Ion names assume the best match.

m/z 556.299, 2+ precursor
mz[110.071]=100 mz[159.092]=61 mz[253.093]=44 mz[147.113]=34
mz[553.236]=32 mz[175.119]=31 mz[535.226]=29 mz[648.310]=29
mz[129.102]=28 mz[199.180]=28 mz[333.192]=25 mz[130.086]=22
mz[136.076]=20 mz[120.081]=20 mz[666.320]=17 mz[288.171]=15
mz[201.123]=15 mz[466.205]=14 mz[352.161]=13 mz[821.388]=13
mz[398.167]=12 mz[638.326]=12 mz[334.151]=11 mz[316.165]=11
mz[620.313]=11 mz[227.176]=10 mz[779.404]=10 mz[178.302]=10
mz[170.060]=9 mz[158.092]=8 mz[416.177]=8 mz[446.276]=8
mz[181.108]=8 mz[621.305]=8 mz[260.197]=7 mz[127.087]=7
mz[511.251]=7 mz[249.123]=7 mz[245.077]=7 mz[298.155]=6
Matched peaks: 147.11 y1 | 333.19 y2 | 446.28 y3 | 253.09 b2 | 352.16 b3 | 466.21 b4 | 553.24 b5 | 666.32 b6 | 779.40 b7 | 129.10 y1-18 | 130.09 y1-17 | 316.17 y2-17 | 334.15 b3-18 | 535.23 b5-18 | 648.31 b6-18 | 638.33 a6 | 199.18 internal IL-28 | 201.12 internal SI | 227.18 internal IL | 416.18 internal DVNS | 110.07 imm. H | 159.09 imm. W
Match: HDVNSILWK
Estimated probability: 99%
Lower-ranked matches: -
Chemical formula: C51H78N14O14; Calculated monoisotopic mass: 1110.5822 Da; Intensity explained: 73%; Bond coverage: 7 of 8; Precursor neutral mass: 1110.583 Da; Cleavage: one end was not made by the enzyme

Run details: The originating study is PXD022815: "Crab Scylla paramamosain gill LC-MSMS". Organism: Scylla paramamosain. enzyme=trypsin. Acquisition: HCD on Orbitrap Fusion Lumos.